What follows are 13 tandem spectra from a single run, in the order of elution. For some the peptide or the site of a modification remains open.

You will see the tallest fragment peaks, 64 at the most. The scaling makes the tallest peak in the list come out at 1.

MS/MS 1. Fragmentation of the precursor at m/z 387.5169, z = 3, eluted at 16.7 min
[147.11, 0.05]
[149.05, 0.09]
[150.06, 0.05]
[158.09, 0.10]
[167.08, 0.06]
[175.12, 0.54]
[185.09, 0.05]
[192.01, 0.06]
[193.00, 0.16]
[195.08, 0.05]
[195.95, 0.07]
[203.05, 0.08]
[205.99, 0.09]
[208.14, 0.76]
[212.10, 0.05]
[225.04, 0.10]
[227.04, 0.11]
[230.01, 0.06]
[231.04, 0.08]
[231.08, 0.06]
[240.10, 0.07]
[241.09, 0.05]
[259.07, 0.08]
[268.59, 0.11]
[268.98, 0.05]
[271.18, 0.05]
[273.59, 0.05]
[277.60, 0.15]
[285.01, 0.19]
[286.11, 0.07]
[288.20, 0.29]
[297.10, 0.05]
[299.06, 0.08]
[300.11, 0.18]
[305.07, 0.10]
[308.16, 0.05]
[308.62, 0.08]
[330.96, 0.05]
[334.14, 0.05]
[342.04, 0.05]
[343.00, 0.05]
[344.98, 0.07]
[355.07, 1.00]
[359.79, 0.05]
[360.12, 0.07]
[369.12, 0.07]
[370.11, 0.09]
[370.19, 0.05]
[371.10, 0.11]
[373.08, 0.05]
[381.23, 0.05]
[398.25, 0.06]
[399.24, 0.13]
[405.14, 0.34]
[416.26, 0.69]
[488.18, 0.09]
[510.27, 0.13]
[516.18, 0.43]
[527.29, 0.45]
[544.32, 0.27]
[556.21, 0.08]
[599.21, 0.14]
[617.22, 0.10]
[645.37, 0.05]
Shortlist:
  M[Oxidation]E[Dehydrated]EQTQQIR	75%
  M[Oxidation]EE[Dehydrated]QTQQIR	15%
From protein: Apolipoprotein E (Apoe, P08226)
Ion assignments, taking the likeliest candidate:
158.09  y1-NH3
175.12  y1
195.08  b2-CH4SO
231.08  a2
259.07  b2
271.18  y2-NH3
288.20  y2
360.12  a3
370.11  b3-H2O
398.25  y3-H2O
399.24  y3-NH3
416.26  y3
488.18  a4
516.18  b4
527.29  y4-NH3
544.32  y4
599.21  b5-H2O
617.22  b5
645.37  y5

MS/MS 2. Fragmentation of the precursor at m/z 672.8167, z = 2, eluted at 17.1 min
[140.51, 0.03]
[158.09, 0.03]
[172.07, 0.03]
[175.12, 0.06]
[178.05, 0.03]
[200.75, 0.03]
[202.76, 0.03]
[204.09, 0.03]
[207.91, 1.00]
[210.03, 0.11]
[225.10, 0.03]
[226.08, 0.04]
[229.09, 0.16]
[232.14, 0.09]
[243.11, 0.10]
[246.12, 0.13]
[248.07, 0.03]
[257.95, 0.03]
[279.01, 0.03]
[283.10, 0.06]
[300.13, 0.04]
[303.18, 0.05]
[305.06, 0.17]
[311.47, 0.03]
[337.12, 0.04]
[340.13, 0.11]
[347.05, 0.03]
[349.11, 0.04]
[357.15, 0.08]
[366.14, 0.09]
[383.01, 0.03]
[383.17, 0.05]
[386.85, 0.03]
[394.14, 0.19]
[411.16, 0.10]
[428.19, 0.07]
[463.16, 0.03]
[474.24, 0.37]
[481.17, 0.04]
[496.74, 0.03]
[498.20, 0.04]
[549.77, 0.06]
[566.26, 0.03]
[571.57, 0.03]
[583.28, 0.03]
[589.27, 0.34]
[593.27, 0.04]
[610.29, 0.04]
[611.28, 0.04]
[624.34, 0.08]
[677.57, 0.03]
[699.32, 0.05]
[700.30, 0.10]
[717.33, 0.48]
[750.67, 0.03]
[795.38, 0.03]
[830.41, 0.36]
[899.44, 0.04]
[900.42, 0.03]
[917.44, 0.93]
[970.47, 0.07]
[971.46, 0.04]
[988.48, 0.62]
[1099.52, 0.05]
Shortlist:
  GGNQASLQN[Deamidated]GNAGR	99%
Bond coverage: 10 of 13
From protein: Extracellular superoxide dismutase [Cu-Zn] (Sod3, O09164)
Ion assignments:
158.09  y1-NH3
172.07  internal-GN
175.12  y1
229.09  b3
232.14  y2
243.11  internal-NQ
300.13  internal-GNQ
303.18  y3
340.13  b4-NH3
357.15  b4
411.16  b5-NH3
428.19  b5
474.24  y5
498.20  b6-NH3
549.77  y11-H2O^2
589.27  y6
610.29  b7-H2O
611.28  b7-NH3
700.30  y7-NH3
717.33  y7
830.41  y8
899.44  y9-H2O
900.42  y9-NH3
917.44  y9
970.47  y10-H2O
971.46  y10-NH3
988.48  y10
1099.52  y11-NH3

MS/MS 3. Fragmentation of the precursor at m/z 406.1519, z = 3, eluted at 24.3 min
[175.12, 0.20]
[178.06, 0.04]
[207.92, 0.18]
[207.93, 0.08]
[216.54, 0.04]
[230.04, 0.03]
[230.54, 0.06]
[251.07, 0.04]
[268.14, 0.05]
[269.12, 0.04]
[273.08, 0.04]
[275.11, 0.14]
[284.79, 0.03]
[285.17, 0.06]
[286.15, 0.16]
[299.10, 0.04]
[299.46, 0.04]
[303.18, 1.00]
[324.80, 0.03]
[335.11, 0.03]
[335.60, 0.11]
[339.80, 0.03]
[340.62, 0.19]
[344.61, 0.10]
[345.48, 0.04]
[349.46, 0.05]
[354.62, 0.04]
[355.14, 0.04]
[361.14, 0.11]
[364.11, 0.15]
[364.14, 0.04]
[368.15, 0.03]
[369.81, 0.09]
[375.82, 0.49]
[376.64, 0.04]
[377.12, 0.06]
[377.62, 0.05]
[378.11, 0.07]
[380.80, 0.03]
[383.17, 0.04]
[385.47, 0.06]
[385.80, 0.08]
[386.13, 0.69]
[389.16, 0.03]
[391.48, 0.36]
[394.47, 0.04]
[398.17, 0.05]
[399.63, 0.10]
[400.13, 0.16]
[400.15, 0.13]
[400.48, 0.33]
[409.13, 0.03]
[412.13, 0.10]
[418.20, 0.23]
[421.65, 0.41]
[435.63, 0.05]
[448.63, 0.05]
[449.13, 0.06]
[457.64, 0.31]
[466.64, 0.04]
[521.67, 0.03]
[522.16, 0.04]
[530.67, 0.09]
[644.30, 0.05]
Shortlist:
  C[Carbamidomethyl]C[Carbamidomethyl]TLPEDQR with a calcium ion in place of two protons (+37.947 Da) (unlocalised)	90%
From protein: Albumin (Alb, P07724)
Ion assignments:
175.12  y1
285.17  y2-H2O
286.15  y2-NH3
299.46  y7^3
303.18  y2
389.16  y6-H2O^2
398.17  y6^2
400.15  precursor-H2O^3
400.48  precursor-NH3^3
418.20  y3

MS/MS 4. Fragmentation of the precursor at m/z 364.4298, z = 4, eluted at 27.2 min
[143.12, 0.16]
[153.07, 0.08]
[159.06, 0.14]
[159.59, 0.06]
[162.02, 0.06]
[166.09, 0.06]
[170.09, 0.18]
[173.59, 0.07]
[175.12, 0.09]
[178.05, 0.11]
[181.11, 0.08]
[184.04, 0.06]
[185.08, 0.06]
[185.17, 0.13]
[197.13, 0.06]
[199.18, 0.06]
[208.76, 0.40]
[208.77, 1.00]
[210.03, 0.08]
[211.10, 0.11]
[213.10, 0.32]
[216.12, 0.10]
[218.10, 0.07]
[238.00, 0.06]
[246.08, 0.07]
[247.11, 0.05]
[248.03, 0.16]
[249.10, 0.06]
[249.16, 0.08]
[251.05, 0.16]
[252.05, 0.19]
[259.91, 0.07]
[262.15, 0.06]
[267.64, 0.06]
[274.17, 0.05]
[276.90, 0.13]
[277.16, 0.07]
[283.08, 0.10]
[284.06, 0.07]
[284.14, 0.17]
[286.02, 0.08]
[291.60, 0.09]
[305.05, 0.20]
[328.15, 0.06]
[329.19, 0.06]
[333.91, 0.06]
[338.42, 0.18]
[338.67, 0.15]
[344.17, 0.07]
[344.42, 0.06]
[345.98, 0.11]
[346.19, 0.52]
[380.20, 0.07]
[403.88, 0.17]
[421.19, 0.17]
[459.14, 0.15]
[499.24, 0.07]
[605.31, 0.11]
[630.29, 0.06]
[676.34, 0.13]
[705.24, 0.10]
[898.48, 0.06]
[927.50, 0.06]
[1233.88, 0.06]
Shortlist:
  NMATRPYSIHAHG	99%
Bond coverage: 6 of 12
From protein: Ceruloplasmin (Cp, Q61147)
Ion assignments:
211.10  y4^2
213.10  y2
218.10  a2
267.64  y5^2
284.14  y3
380.20  y10^3
403.88  y11^3
421.19  y4
605.31  y11^2

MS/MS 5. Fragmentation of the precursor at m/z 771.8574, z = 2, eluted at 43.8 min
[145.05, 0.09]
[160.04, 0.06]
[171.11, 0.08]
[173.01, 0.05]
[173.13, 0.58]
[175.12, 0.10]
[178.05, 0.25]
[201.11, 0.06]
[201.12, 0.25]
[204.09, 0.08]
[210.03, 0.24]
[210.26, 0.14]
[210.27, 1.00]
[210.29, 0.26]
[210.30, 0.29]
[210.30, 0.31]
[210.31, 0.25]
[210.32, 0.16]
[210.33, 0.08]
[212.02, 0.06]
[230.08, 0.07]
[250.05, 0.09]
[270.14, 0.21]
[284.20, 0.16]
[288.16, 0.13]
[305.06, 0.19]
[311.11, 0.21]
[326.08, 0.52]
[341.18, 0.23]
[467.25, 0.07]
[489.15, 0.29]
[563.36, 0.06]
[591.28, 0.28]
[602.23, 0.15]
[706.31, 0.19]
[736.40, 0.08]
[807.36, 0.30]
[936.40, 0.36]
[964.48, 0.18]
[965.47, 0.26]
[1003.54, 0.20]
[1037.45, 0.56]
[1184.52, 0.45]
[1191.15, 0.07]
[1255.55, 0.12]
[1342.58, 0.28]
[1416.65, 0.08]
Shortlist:
  SISAFTETDSQSNR	99%
Bond coverage: 9 of 13
From protein: Sodium/potassium/calcium exchanger 2 (Slc24a2, Q8BUN9)
Ion assignments:
173.13  a2
175.12  y1
201.12  b2
270.14  b3-H2O
288.16  b3
341.18  b4-H2O
591.28  y5
706.31  y6
807.36  y7
936.40  y8
1037.45  y9
1184.52  y10
1255.55  y11
1342.58  y12

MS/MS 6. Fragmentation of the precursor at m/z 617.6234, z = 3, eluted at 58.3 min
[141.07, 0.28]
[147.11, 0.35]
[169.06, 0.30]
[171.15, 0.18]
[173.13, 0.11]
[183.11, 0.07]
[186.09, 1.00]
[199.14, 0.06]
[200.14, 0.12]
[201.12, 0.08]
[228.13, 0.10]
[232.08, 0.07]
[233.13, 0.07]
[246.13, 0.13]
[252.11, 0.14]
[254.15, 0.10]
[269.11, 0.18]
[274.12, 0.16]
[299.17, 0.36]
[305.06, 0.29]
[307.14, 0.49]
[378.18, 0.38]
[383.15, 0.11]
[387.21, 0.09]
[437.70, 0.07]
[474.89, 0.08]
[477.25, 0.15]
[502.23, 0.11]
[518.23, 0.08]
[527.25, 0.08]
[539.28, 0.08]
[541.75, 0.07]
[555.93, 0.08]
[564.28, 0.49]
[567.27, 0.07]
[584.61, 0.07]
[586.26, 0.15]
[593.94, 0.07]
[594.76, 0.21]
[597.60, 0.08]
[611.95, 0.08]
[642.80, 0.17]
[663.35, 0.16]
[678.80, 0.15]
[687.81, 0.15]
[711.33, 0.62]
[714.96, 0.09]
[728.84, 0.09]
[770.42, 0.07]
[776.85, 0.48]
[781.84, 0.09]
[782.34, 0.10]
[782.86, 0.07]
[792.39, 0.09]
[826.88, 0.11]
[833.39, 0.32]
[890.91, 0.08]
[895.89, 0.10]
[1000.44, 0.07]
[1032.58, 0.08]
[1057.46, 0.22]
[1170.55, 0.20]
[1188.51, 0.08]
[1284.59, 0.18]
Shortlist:
  ANLMHNLGGEEVSVAC[Carbamidomethyl]K + a sodium ion in place of a proton (+21.982 Da) (site open)	90%
From protein: Alpha-2-HS-glycoprotein (Ahsg, P29699)
Ion assignments:
147.11  y1
169.06  b2-NH3
186.09  b2
200.14  internal-NL-CO
228.13  internal-NL
232.08  internal-AC[Carbamidomethyl]
252.11  internal-HN
269.11  internal-MH
299.17  b3
307.14  y2
378.18  y3
383.15  internal-MHN
477.25  y4
518.23  y14^3
539.28  a5
555.93  y15^3
564.28  y5
567.27  b5
593.94  y16^3
594.76  b11^2
642.80  y12^2
663.35  y6
678.80  b13-H2O^2
687.81  b13^2
711.33  y13^2
728.84  b14-NH3^2
776.85  y14^2
792.39  y7
833.39  y15^2
1000.44  y9
1057.46  y10
1170.55  y11
1188.51  b11
1284.59  y12

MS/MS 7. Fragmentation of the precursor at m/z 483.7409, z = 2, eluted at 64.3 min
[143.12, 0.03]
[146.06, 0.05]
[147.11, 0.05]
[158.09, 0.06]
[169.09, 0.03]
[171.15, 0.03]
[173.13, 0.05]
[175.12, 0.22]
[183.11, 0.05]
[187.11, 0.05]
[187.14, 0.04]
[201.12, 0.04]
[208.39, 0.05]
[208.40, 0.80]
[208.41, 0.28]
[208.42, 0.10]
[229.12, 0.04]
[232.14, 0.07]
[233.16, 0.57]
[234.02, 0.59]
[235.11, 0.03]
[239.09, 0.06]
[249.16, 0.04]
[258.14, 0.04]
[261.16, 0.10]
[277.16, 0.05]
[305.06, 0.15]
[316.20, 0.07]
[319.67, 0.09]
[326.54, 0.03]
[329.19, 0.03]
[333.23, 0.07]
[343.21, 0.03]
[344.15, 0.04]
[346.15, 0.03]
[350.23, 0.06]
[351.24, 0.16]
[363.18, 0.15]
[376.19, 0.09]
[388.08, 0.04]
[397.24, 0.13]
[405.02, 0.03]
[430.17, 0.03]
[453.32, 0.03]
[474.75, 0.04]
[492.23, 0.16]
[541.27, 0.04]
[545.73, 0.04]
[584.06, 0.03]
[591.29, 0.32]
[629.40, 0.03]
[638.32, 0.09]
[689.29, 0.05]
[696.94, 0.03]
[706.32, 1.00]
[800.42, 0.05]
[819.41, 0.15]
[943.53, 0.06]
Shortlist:
  FLDVEMGR	99%
Bond coverage: 7 of 7
From protein: Cystatin-C (Cst3, P21460)
Ion assignments:
158.09  y1-NH3
175.12  y1
201.12  internal-LD-CO
229.12  internal-LD
232.14  y2
233.16  a2
261.16  b2
344.15  internal-DVE
346.15  y3-NH3
363.18  y3
376.19  b3
492.23  y4
591.29  y5
689.29  y6-NH3
706.32  y6
819.41  y7

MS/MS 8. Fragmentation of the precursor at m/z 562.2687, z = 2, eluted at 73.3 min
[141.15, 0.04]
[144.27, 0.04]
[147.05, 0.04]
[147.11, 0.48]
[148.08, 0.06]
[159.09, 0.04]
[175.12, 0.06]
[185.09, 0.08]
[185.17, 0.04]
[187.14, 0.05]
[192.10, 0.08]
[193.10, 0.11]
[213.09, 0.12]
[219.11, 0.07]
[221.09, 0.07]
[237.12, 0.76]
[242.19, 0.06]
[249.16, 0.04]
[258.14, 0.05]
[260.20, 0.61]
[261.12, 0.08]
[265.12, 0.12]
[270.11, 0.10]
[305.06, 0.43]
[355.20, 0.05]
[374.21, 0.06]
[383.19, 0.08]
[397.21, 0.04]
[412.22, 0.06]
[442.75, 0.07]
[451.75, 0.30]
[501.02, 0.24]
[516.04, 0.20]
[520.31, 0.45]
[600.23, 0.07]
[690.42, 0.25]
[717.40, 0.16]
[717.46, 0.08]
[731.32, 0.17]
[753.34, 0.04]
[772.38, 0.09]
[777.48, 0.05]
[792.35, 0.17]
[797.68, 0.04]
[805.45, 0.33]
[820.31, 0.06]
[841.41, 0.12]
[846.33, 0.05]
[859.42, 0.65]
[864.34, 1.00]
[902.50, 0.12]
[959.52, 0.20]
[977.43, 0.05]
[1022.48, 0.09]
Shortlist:
  TYSFEVDLK plus a sodium ion in place of a proton (+21.982 Da), site not determined	90%
From protein: SPARC-like protein 1 (Sparcl1, P70663)
Ion assignments:
147.11  y1
237.12  a2
242.19  y2-H2O
260.20  y2
265.12  b2
397.21  y3
772.38  y6
841.41  y7-H2O
846.33  b7-H2O
859.42  y7
864.34  b7
977.43  b8
1022.48  y8

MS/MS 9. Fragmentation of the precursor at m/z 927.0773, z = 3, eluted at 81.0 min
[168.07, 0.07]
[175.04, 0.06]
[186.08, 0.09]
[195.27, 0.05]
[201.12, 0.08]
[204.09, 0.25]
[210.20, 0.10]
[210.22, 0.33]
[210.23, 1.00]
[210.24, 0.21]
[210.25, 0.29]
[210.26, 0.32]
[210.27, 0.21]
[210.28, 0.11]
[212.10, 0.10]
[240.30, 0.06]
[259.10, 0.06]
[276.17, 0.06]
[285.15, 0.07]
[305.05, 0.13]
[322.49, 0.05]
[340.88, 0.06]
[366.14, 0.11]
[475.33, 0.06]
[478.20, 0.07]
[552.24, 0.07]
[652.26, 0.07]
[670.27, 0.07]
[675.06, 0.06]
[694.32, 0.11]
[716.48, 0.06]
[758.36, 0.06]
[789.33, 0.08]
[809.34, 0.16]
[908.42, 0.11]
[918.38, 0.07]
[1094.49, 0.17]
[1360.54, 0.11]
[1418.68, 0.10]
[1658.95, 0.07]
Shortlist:
  YSHAGIC[Carbamidomethyl]PNDMNPNLWVDAQSTC[Carbamidomethyl]K via the M+1 peak	90%
Bond coverage: 6 of 23
From protein: WAP, Kazal, immunoglobulin, Kunitz and NTR domain-containing protein 2 (Wfikkn2, Q7TQN3)
Ion assignments:
478.20  y4-NH3
694.32  y6
758.36  y13-NH3^2
789.33  b7
809.34  y7
908.42  y8
1094.49  y9
1360.54  b12
1418.68  y12

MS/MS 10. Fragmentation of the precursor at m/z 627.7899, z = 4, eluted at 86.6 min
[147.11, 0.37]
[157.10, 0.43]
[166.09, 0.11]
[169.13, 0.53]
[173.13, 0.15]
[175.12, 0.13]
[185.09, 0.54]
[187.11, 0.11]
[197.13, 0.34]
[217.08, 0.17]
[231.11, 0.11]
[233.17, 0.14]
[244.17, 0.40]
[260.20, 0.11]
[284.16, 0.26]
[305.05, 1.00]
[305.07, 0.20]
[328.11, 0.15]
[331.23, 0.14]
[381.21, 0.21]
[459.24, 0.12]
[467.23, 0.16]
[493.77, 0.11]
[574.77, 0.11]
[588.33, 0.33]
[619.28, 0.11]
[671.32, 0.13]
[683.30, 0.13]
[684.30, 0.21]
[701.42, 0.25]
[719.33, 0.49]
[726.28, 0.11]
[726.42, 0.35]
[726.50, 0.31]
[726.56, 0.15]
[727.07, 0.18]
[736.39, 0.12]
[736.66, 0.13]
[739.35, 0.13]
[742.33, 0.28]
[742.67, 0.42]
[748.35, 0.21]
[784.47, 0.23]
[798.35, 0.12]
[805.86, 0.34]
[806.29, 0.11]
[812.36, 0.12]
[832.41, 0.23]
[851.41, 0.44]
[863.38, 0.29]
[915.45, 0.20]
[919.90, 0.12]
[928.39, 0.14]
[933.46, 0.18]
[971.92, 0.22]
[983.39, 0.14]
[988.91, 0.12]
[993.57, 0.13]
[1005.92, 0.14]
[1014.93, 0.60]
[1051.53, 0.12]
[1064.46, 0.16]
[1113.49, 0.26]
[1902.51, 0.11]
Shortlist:
  VPSPVSSEDDLQEEEQLEQAIK + a calcium ion in place of two protons (+37.947 Da) (site open)	90%
From protein: Secretogranin-2 (Scg2, Q03517)
Ion assignments:
147.11  y1
169.13  a2
197.13  b2
260.20  y2
284.16  b3
331.23  y3
381.21  b4
588.33  y5
683.30  y11-NH3^2
701.42  y6
739.35  y12-H2O^2
748.35  y12^2
805.86  y13^2
863.38  y14^2
1005.92  y17-H2O^2
1014.93  y17^2
1064.46  y18^2

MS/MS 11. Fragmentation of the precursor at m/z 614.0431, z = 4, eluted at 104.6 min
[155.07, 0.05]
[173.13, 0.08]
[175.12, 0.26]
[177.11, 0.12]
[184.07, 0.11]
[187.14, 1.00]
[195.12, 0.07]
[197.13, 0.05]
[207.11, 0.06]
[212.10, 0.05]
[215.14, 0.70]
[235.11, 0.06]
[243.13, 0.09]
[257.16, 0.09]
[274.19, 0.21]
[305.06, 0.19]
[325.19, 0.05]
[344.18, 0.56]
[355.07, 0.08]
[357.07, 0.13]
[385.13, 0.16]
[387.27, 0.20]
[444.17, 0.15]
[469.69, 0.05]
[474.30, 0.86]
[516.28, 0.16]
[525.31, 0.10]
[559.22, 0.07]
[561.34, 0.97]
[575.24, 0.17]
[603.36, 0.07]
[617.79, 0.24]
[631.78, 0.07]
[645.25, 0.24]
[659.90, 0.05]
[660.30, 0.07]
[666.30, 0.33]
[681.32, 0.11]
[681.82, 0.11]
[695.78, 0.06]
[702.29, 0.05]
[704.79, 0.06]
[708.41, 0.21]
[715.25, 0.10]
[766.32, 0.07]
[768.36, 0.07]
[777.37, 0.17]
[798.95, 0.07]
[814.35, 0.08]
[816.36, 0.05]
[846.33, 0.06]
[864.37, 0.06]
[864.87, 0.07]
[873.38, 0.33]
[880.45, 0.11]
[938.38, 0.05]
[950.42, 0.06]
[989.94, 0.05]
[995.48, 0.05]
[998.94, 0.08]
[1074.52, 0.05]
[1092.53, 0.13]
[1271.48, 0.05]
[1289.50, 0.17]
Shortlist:
  TLEIPGSSDPNIVPDGDFSSLVR with a calcium ion in place of two protons (+37.947 Da); the site is not settled	90%
From protein: Complement C4-B (C4b, P01029)
Ion assignments:
175.12  y1
187.14  a2
197.13  b2-H2O
207.11  internal-FS-CO
212.10  internal-PN
215.14  b2
235.11  internal-FS
243.13  internal-LE
257.16  y2-NH3
274.19  y2
325.19  internal-PNI
344.18  b3
385.13  internal-PDGD
387.27  y3
474.30  y4
561.34  y5
708.41  y6
880.45  y8
938.38  b9
950.42  y18^2
989.94  y19-H2O^2
995.48  y9
998.94  y19^2
1074.52  y10-H2O
1092.53  y10

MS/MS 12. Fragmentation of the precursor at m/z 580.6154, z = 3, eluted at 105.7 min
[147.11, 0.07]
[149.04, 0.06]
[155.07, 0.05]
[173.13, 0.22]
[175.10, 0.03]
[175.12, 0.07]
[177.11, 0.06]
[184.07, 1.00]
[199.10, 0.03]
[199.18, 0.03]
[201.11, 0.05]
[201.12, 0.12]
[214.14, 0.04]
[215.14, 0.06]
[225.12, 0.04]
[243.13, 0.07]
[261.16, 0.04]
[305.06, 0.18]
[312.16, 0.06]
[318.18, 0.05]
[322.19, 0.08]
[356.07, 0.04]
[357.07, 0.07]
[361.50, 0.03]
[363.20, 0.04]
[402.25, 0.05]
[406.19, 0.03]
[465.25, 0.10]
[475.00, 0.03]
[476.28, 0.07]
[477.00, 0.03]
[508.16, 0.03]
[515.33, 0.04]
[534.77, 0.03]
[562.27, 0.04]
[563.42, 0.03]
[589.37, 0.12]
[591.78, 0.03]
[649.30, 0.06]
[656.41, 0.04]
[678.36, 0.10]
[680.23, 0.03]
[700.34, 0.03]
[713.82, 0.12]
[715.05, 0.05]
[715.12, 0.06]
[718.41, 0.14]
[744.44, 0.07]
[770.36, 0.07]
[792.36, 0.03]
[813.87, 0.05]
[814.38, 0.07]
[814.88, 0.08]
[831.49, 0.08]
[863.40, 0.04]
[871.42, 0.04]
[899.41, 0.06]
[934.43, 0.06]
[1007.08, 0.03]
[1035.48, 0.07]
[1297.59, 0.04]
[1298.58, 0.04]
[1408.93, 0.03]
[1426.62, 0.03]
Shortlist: none found

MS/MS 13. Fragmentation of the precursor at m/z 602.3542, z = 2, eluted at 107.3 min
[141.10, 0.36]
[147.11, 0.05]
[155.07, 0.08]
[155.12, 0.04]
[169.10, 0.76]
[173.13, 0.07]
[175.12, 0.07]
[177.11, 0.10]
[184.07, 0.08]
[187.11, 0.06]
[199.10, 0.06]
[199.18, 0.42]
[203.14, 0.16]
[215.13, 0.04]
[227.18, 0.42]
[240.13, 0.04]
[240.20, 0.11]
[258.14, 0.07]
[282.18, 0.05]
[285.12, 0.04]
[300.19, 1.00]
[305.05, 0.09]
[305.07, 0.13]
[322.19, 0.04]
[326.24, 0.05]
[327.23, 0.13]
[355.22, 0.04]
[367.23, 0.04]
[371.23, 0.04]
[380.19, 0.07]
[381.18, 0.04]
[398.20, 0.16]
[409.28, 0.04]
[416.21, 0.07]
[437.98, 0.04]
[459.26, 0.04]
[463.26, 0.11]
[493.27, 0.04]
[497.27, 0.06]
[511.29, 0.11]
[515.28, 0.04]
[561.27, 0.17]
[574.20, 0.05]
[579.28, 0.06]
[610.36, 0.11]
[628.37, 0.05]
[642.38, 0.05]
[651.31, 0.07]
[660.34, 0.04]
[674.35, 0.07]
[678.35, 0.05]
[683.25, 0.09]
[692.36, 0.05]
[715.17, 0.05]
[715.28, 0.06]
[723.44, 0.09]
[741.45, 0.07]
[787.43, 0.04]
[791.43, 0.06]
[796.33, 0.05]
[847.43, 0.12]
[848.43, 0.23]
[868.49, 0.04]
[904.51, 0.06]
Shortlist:
  LLVSAGSLYPAI	99%
Bond coverage: 7 of 11
Ion assignments:
199.18  a2
203.14  y2
227.18  b2
240.13  internal-VSA-H2O
258.14  internal-VSA
282.18  y3-H2O
300.19  y3
326.24  b3
371.23  internal-LVSA
463.26  y4
610.36  b7-H2O
628.37  b7
723.44  b8-H2O
741.45  b8
791.43  y8
904.51  b9

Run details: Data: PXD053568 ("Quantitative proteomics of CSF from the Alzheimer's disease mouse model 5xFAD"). Origin (species): Mus musculus. The study tests how amyloid pathology in the 5xFAD Alzheimer's disease mouse model changes the cerebrospinal fluid proteome, using an improved CSF collection method. CSF from 7-month-old 5xFAD mice and wild-type littermates (n = 5 each) was analysed by label-free LC-MS/MS with both data-dependent and data-independent acquisition. The sample: material: cerebrospinal fluid. Digestion: trypsin. Data were collected with HCD fragmentation on Q Exactive HF.